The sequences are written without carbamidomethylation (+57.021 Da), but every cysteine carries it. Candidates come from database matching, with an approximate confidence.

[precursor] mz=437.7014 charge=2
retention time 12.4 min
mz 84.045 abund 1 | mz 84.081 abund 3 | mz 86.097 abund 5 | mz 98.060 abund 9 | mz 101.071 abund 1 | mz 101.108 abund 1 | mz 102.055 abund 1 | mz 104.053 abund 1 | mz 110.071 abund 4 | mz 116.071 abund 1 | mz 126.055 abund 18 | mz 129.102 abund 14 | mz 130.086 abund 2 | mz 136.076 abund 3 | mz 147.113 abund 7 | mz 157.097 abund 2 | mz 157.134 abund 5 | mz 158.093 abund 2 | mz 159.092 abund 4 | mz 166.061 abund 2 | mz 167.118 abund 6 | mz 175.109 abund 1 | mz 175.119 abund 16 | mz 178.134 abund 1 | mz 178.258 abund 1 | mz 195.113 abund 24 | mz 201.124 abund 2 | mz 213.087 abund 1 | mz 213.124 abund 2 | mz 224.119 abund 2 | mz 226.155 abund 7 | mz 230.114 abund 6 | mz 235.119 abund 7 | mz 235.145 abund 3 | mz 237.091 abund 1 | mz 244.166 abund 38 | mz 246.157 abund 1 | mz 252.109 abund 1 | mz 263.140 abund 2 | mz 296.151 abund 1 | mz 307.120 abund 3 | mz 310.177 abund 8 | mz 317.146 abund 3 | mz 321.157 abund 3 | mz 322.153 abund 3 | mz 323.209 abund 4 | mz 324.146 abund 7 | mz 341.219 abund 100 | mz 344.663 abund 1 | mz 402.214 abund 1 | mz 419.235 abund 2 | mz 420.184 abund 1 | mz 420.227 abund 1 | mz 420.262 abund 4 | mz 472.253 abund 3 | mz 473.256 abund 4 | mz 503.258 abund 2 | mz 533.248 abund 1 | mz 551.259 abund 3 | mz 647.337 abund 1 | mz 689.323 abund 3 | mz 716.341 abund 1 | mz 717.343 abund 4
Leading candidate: WHPHSPN [outside chance, 25%] or something else [favoured, 75%]
Observed mass: 873.388 Da
Explained peaks:
mz 84.045 abund 1 <none> | mz 84.081 abund 3 <none> | mz 86.097 abund 5 <none> | mz 98.060 abund 9 <none> | mz 101.071 abund 1 <none> | mz 101.108 abund 1 <none> | mz 102.055 abund 1 <none> | mz 104.053 abund 1 <none> | mz 110.071 abund 4 <immonium H> | mz 116.071 abund 1 <none> | mz 126.055 abund 18 <none> | mz 129.102 abund 14 <none> | mz 130.086 abund 2 <none> | mz 136.076 abund 3 <none> | mz 147.113 abund 7 <none> | mz 157.097 abund 2 <none> | mz 157.134 abund 5 <none> | mz 158.093 abund 2 <none> | mz 159.092 abund 4 <immonium W> | mz 166.061 abund 2 <none> | mz 167.118 abund 6 <none> | mz 175.109 abund 1 <none> | mz 175.119 abund 16 <none> | mz 178.134 abund 1 <none> | mz 178.258 abund 1 <none> | mz 195.113 abund 24 <none> | mz 201.124 abund 2 <none> | mz 213.087 abund 1 <y2-NH3+> | mz 213.124 abund 2 <none> | mz 224.119 abund 2 <none> | mz 226.155 abund 7 <none> | mz 230.114 abund 6 <y2+> | mz 235.119 abund 7 <none> | mz 235.145 abund 3 <none> | mz 237.091 abund 1 <none> | mz 244.166 abund 38 <none> | mz 246.157 abund 1 <none> | mz 252.109 abund 1 <none> | mz 263.140 abund 2 <none> | mz 296.151 abund 1 <a2+> | mz 307.120 abund 3 <none> | mz 310.177 abund 8 <none> | mz 317.146 abund 3 <y3+> | mz 321.157 abund 3 <none> | mz 322.153 abund 3 <none> | mz 323.209 abund 4 <none> | mz 324.146 abund 7 <b2+> | mz 341.219 abund 100 <none> | mz 344.663 abund 1 <y6++> | mz 402.214 abund 1 <none> | mz 419.235 abund 2 <none> | mz 420.184 abund 1 <none> | mz 420.227 abund 1 <none> | mz 420.262 abund 4 <none> | mz 472.253 abund 3 <none> | mz 473.256 abund 4 <none> | mz 503.258 abund 2 <none> | mz 533.248 abund 1 <y5-H2O+> | mz 551.259 abund 3 <y5+> | mz 647.337 abund 1 <none> | mz 689.323 abund 3 <none> | mz 716.341 abund 1 <none> | mz 717.343 abund 4 <none>

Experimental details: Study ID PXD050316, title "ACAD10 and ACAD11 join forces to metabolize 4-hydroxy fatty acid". In terms of species, the sample is from Homo sapiens. Sample details: material: cell lysate affinity pull-down; extract: anti-HA pull-down. For digestion, trypsin was used. Mass spectrometer Orbitrap Fusion Lumos, fragmentation HCD.